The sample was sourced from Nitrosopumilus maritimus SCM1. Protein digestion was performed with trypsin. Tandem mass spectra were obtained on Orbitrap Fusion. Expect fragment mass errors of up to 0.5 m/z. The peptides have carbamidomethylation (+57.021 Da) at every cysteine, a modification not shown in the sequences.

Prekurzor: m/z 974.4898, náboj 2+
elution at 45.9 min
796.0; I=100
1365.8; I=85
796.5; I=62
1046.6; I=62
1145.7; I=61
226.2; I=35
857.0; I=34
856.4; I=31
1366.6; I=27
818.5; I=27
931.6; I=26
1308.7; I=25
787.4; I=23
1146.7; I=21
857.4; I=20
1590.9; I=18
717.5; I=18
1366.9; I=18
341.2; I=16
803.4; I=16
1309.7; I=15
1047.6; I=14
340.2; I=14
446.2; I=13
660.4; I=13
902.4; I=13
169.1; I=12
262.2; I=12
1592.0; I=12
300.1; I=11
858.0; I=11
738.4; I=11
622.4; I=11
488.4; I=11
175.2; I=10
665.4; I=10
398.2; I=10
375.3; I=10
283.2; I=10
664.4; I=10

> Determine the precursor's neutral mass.
1946.965 Da, from (m/z − 1.00728) × 2.

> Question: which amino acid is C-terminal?
R, that is, arginine.

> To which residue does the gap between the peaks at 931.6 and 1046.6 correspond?
The spacing comes out at 115.0. That corresponds to aspartate (D), residue mass 115.0.

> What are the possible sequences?
* ELDPQGYVDLTNDLLSR, 0.99

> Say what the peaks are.
ion	m/z
y14 2+	796.0
y12	1365.8
y9	1046.6
y10	1145.7
y12 M+1	1366.6
y7	818.5
y8	931.6
y11	1308.7
y10 M+1	1146.7
y14	1590.9
y6	717.5
b3-NH3	341.2
b7	803.4
y11 M+1	1309.7
y9 M+1	1047.6
b3-H2O	340.2
b8	902.4
y2	262.2
y14 M+1	1592.0
y13-H2O 2+	738.4
b6-H2O	622.4
y4	488.4
y1	175.2
y3	375.3

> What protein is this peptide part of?
Uncharacterized protein (Nmar_0724, A9A4D1), residues 198 to 214.